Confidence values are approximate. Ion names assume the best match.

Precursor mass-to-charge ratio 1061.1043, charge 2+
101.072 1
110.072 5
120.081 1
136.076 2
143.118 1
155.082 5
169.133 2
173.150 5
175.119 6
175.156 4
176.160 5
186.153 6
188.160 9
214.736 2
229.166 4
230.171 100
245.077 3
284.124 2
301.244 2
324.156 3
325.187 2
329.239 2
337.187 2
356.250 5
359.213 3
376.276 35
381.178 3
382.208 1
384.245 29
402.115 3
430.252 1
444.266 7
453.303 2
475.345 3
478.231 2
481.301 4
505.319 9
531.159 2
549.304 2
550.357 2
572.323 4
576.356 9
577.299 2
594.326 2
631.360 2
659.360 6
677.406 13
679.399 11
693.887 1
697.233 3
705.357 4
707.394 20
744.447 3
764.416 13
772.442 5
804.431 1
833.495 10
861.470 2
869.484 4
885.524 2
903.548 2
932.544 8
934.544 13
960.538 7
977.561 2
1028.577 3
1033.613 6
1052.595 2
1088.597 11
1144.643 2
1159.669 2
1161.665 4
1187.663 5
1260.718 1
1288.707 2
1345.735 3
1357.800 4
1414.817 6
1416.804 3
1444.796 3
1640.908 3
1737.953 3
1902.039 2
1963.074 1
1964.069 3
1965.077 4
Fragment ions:
376.276	y1
505.319	y2
576.356	y3
677.406	y4
833.495	y6
934.544	y7
1033.613	y8
1161.665	y9
1357.800	y11
679.399	y11^2
1414.817	y12
1640.908	y14
1737.953	y15
869.484	y15^2
384.245	b2
481.301	b3
707.394	b5
764.416	b6
861.470	b7
960.538	b8
1088.597	b9
1187.663	b10
1288.707	b11
1345.735	b12
1444.796	b13
1144.643	y9-17
356.250	a2
453.303	a3
932.544	a8
1159.669	a10
1260.718	a11
1416.804	a13
1052.595	precursor-17^2
155.082	internal GP
284.124	internal PEG
324.156	internal PPE
325.187	internal PVQ
381.178	internal GPPE
382.208	internal GPVQ
478.231	internal PPEGP
577.299	internal PPEGPV
101.072	immonium Q
230.171	cleaved tag
Candidate: [+229.1629]-PGPPEGPVQVTGVTAEK[+229.1629]
Confidence in the match: very strong
Mods: a TMT 6/10/11-plex tag on the N-terminus and a TMT 6/10/11-plex tag on K17
Elemental formula: C89[13C]8H159N21[15N]2O29
Error: +2.7 ppm
Cleavages seen: 14 of 16
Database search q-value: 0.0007
Protein's organism: Mus musculus
Precursor neutral mass: 2120.194 Da
Residues the ladder does not order: P1-G2, P4-E5

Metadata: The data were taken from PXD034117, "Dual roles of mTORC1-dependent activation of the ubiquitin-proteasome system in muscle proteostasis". The sample comes from Mus musculus. Proteomics of mouse muscle with chronic mTORC1 stimulation through muscle-specific Tsc1 deletion, with or without PKB/Akt stimulation, compared with controls. The study tests how mTORC1 drives ubiquitin-proteasome system stimulation and muscle atrophy. Experimental condition: material: skeletal muscle. For digestion, trypsin was used. Mass spectrometer used: Q Exactive HF.